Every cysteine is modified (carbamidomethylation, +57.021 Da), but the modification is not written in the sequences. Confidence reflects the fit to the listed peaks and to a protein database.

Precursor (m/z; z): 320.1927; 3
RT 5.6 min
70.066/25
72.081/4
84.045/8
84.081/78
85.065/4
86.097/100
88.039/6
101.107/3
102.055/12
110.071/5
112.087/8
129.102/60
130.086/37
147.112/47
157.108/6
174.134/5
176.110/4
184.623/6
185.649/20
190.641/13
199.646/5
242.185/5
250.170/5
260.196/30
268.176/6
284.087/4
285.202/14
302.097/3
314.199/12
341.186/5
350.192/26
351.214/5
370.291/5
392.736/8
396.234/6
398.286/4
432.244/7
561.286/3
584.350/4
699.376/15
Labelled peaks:
- 147.112: y1 +K
- 260.196: y2 +L
- 432.244: y4 +GD
- 561.286: y5 +E
- 285.202: b2 +RK
- 398.286: b3 +L
- 199.646: b3^2
- 584.350: b5 +EG
- 699.376: b6 +D
- 350.192: b6^2
- 129.102: y1-H2O
- 130.086: y1-NH3
- 242.185: y2-H2O
- 268.176: b2-NH3
- 190.641: b3-H2O^2
- 341.186: b6-H2O^2
- 370.291: a3
- 284.087: int(EGD-H2O)
- 302.097: int(EGD)
- 84.045: E-H2O immonium
- 84.081: K-NH3 immonium
- 86.097: L/I immonium
- 88.039: D immonium
- 101.107: K immonium
- 102.055: E immonium
- 112.087: R-NH3 immonium
What it could be:
1) RKLEGDLK [high, 99%]
Modified residues: none | Formula: C41H75N13O13 | Monoisotopic mass: 957.5607 Da | Precursor mass error: -4.6 ppm | Share of listed intensity explained: 81% | Order not fixed by the main ion series: R1-K2

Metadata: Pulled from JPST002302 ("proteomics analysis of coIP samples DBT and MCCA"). Sample organism: Mus musculus. Sample conditions: genotype: wild type; treatment: anti-MCCA antibody pull-down. Digestion enzyme: trypsin. Instrument = Q Exactive; fragmentation = HCD.